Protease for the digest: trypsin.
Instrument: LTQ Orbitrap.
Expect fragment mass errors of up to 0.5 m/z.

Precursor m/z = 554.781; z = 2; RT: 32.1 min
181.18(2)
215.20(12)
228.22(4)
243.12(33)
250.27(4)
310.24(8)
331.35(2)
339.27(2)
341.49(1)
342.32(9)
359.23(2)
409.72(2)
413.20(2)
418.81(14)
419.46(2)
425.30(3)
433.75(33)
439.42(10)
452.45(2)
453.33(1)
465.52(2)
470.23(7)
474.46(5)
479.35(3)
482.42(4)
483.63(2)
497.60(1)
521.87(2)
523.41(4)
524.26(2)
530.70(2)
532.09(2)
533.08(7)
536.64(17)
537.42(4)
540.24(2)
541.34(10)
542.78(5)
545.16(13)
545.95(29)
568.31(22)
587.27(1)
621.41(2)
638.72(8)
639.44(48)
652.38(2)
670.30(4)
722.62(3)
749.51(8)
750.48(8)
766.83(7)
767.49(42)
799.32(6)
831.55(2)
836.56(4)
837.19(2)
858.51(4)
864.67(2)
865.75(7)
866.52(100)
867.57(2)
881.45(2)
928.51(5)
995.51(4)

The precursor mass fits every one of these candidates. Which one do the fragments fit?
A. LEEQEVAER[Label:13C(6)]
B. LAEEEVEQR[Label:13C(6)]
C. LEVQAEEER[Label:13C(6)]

C, i.e. LEVQAEEER[Label:13C(6)].

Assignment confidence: 99%
Ions assigned: y1 181.18, y2 310.24, y3 439.42, y4 568.31, y5 639.44, y6 767.49, y7 866.52, y7++ 433.75, y8 995.51, b2 243.12, b3 342.32, b4 470.23, b5 541.34, b6 670.30, b7 799.32, b8 928.51, y6-H2O 749.51, y6-NH3 750.48, b5-H2O 523.41, a2 215.20, precursor-H2O++ 545.95, y7 isotope 867.57